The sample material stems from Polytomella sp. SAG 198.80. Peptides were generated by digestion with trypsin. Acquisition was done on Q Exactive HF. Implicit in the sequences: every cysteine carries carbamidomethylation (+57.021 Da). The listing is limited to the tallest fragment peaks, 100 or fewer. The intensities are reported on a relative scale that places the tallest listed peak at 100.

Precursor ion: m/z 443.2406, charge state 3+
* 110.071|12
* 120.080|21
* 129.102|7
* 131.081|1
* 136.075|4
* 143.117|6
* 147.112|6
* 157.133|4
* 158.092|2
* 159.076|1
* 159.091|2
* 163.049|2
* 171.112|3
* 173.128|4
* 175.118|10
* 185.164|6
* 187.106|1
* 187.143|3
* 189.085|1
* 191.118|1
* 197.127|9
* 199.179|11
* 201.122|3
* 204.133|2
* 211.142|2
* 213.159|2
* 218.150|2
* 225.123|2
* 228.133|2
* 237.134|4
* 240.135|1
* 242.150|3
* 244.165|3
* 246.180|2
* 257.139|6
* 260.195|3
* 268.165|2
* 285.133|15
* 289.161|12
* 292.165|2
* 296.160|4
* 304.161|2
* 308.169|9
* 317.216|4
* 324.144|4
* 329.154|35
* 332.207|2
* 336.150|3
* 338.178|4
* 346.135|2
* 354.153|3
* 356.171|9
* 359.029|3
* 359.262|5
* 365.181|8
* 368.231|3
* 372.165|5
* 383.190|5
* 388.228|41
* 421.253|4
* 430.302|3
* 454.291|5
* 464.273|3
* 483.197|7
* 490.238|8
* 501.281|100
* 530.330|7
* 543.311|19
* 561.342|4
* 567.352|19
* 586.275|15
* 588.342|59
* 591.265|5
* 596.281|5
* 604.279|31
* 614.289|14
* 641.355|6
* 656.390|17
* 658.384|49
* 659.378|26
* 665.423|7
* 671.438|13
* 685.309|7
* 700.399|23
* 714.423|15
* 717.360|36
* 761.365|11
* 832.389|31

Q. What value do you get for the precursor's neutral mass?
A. M = (m/z − 1.00728) × 3 = 1326.700 Da.

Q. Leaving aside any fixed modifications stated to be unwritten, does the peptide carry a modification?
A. No.

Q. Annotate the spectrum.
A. y1 at 147.11, y2 at 260.20, y3 at 359.26, y5 at 567.35, y6 at 714.42, b2 at 285.13, b3 at 372.17, b5 at 614.29, b6 at 761.37, b7 at 832.39, y1-H2O at 129.10, b3-H2O at 354.15, b4-H2O at 483.20, b5-H2O at 596.28, a2 at 257.14, int AHV at 308.17, int FAH at 356.17, int AHVL at 421.25, immonium H at 110.07, immonium F at 120.08

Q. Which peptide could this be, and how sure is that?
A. HFSELFAHVLK
Confidence: 99%

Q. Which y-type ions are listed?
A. y1, y2, y3, y5 and y6.

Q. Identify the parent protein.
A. W2 domain-containing protein (PPAR00522_LOCUS9870, A0A7S0UWL7, Polytomella parva), residues 263 to 273.